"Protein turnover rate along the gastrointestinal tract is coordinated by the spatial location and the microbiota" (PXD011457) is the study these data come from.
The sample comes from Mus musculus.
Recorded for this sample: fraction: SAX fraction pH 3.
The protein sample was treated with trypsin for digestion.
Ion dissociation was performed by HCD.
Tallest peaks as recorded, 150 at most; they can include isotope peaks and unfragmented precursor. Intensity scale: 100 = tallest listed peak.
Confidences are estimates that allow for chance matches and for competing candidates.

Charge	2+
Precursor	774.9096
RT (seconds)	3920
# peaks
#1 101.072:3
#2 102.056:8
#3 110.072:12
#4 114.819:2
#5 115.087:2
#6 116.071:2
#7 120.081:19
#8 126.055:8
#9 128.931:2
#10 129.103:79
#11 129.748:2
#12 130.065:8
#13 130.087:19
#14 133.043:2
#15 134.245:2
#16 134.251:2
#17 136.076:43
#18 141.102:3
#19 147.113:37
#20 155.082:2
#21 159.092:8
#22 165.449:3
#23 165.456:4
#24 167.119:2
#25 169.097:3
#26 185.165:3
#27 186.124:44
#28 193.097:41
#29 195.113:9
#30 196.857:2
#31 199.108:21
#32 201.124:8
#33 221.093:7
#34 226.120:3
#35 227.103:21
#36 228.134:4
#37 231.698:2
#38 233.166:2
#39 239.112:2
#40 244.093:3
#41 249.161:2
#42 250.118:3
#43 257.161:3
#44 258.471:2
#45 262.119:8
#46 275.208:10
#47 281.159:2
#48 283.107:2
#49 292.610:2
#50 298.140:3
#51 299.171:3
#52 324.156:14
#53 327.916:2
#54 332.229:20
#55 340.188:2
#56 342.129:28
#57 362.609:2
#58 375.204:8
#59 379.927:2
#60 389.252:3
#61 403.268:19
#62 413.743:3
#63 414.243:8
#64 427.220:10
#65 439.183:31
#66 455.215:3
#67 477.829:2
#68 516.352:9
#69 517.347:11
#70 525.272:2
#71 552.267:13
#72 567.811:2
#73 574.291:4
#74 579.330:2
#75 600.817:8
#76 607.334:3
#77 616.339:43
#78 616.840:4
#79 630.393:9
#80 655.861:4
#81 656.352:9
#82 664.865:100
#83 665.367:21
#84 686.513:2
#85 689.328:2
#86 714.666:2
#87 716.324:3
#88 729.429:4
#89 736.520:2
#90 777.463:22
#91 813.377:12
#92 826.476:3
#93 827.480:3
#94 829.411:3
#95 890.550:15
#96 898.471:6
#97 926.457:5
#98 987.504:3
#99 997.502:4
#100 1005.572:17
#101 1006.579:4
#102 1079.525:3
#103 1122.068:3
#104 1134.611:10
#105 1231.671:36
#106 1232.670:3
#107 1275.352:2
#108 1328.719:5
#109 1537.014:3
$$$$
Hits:
  GYPPEDIFNLAGKK: 99%
PTMs: none; Formula: C72H109N17O21; Calculated mass: 1547.7984 Da; Mass error: +4.0 ppm; Share of listed intensity explained: 78%; Backbone bonds with an ion: 12 of 13; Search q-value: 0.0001; Protein's organism: Mus musculus
Peaks accounted for: 102.06 imm. E, 120.08 imm. F, 129.10 y1-H2O+, 130.09 y1-NH3+, 136.08 imm. Y, 147.11 y1+, 167.12 internal PP-CO, 186.12 internal GK, 193.10 a2+, 195.11 internal PP, 199.11 internal PE-CO, 221.09 b2+, 227.10 internal PE, 228.13 internal NL, 257.16 internal AGK, 262.12 internal FN, 275.21 y2+, 299.17 internal NLA, 324.16 internal PPE, 332.23 y3+, 342.13 internal PED, 375.20 internal IFN, 403.27 y4+, 439.18 internal PPED, 455.22 internal PEDI, 516.35 y5+, 552.27 internal PPEDI, 567.81 y10++, 607.33 y11-H2O++, 616.34 y11++, 616.84 y11++ isotope, 630.39 y6+, 655.86 y12-H2O++, 656.35 y12-NH3++, 664.87 y12++, 665.37 y12++ isotope, 716.32 internal PEDIFN, 777.46 y7+, 890.55 y8+, 1005.57 y9+, 1006.58 y9+ isotope, 1134.61 y10+, 1231.67 y11+, 1232.67 y11+ isotope, 1328.72 y12+